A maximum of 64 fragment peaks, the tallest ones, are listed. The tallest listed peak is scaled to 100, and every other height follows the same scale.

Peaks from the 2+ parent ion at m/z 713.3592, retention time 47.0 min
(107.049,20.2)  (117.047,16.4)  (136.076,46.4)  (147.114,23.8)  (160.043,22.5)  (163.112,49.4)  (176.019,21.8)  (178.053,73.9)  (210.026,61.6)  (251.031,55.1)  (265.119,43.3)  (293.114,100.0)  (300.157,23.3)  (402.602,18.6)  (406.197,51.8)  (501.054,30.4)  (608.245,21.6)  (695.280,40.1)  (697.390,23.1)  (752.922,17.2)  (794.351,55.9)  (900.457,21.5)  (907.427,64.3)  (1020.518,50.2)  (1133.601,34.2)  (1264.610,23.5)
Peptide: YEIIIVSDGSSDK
Confidence: 99%
Modified residues: none; Calculated monoisotopic mass: 1424.7035 Da; Precursor error: +0.3 ppm; Backbone bonds with an ion: 7 of 12; Measured neutral mass: 1424.704 Da; Residues the ladder does not order: Y1-E2, D8-D12
Ion assignments: 136.076: imm. Y | 147.114: y1 | 265.119: a2 | 293.114: b2 | 406.197: b3 | 608.245: y6 | 695.280: y7 | 794.351: y8 | 907.427: y9 | 1020.518: y10 | 1133.601: y11

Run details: Digestion protease: trypsin. Mass spectrometer Q Exactive, fragmentation HCD.